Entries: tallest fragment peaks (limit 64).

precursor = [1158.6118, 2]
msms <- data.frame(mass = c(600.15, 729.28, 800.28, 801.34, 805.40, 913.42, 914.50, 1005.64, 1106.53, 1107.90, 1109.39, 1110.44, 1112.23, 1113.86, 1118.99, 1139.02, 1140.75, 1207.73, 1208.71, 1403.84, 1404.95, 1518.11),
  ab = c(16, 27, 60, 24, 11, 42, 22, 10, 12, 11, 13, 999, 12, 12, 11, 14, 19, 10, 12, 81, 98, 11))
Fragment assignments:
729.28 b6
800.28 b7
801.34 b7 iso1
805.40 y5
913.42 b8
914.50 b8 iso1
1106.53 y8
1403.84 y11
Best match: [Acetyl]-SVELEEALPVTTAEGMAK[Acetyl]K[TMT6plex] [90%]
PTMs: acetylation on the N-terminus, acetylation on K18 and a TMT 6/10/11-plex tag on K19
Mass error: -1.8 ppm
Explained intensity: 18%
Cleavages seen: 5 of 18
Species: Homo sapiens
Neutral mass: 2315.209 Da

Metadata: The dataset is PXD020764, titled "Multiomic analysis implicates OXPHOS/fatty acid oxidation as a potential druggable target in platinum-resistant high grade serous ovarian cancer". Species of origin: Homo sapiens. Cell lysates digested, acetyl-lysine peptides enriched with an antibody, TMT-10plex labelled with a pooled bridge channel, analysed by LC-MS/MS on an Orbitrap Fusion. Experimental condition: material: cells; health: high grade serous ovarian cancer; extract: acetyl-lysine peptide enrichment (acetylome); multiplexed conditions: cell line pairs (platinum-sensitive and resistant), carboplatin 8 h, 24 h or vehicle, plus bridge channel. The proteins underwent trypsin digestion. MS2 spectra: CID, acquired on Orbitrap Fusion. Expect fragment mass errors of up to 0.5 m/z.